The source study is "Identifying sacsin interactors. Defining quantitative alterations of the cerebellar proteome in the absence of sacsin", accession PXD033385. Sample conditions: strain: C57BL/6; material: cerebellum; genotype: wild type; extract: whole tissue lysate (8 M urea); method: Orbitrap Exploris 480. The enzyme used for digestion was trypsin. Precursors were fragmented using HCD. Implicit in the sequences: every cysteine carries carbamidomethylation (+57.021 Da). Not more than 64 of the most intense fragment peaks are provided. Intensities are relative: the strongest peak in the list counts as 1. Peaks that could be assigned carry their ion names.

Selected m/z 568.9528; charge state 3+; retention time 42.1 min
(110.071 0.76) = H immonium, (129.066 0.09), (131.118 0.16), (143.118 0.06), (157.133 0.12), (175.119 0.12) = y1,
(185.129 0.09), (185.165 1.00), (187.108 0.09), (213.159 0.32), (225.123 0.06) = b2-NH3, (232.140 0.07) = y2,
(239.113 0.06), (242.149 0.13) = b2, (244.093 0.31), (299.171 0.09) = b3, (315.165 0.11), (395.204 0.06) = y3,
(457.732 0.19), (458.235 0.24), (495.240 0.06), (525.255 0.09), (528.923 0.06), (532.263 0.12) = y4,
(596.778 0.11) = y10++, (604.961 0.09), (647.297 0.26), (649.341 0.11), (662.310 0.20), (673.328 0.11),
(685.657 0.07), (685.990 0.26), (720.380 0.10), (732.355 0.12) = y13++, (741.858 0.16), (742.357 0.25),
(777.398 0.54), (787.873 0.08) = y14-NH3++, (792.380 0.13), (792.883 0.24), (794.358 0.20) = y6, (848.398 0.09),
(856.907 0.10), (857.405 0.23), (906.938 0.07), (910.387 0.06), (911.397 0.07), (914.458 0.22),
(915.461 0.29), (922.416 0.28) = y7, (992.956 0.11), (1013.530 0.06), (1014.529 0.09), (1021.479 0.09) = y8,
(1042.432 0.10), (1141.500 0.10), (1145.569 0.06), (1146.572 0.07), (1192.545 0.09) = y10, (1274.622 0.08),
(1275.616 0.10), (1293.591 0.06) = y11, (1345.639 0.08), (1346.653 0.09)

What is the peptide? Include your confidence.
IQGLTGNVQFDHYGR (prob. 0.99)

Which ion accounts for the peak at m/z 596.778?
It is y10++ at m/z 596.778: the last 10 residues (GNVQFDHYGR), charge 2+.

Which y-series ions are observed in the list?
y1, y2, y3, y4, y6, y7, y8, y10, y11 and y13.

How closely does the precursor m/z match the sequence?
Calc. m/z 568.9533, error -0.8 ppm.

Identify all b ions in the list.
b2 and b3.